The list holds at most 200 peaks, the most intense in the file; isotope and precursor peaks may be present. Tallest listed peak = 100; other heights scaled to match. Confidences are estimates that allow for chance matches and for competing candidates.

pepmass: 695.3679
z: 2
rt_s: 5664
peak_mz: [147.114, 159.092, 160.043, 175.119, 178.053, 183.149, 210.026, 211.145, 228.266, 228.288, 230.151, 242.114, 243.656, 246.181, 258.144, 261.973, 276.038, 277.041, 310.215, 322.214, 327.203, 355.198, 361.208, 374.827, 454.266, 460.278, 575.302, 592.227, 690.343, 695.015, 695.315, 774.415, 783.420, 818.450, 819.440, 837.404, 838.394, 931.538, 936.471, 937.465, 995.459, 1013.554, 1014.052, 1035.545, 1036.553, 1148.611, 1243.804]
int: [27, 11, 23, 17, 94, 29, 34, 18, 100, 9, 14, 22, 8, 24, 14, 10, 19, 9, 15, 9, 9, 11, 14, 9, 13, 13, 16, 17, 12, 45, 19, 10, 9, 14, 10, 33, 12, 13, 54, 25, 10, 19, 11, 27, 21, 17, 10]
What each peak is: 147.114 y1, 242.114 b2, 246.181 y2, 310.215 internal PLV, 327.203 a3, 355.198 b3, 361.208 y3, 454.266 b4, 460.278 y4, 575.302 y5, 837.404 y7, 936.471 y8, 1035.545 y9, 1036.553 y9 iso1, 1148.611 y10
ID: [Carbamidomethyl]-SPLVVFDDVDVK, likely, 65%; none of these, unlikely, 35%

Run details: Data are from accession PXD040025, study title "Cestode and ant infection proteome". The sample was prepared from Temnothorax nylanderi. Proteolysis: trypsin. How were the spectra acquired? On Q Exactive HF, using HCD.